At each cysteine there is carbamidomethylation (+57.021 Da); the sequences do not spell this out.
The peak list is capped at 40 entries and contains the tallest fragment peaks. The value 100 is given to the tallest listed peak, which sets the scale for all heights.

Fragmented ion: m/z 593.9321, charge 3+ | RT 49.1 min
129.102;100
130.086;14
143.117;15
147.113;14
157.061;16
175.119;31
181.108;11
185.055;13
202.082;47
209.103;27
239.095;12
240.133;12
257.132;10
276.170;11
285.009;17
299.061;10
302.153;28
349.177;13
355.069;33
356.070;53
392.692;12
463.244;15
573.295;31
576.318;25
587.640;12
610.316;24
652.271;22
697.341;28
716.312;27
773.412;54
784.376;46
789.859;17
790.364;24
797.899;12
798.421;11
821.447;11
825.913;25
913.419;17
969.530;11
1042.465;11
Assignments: {"y1": 175.119, "y3": 463.244, "y4": 610.316, "y5": 697.341, "y5++": 349.177, "y6": 784.376, "y6++": 392.692, "y7": 913.419, "y8": 1042.465, "y10++": 652.271, "y11++": 716.312, "y12++": 789.859, "b2": 202.082, "b2-NH3": 185.055, "y12++ isotope": 790.364}
First choice: SNFKTCEESSFCKR
Match confidence: 99%
Molecular formula: C73H114N22O26S2
Mass error: +1.6 ppm
Intensity explained: 38%
Bond coverage: 10 of 13
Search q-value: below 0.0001
From protein: Neutral alpha-glucosidase AB (GANAB, Q14697)
Residues: 36-49
Protein's organism: Homo sapiens
Residues whose order the peaks leave open: S1-N2, T5-C6, C12-K13

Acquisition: Organisms in this study: Homo sapiens and Mus musculus. Digest: trypsin. Instrument = Q Exactive.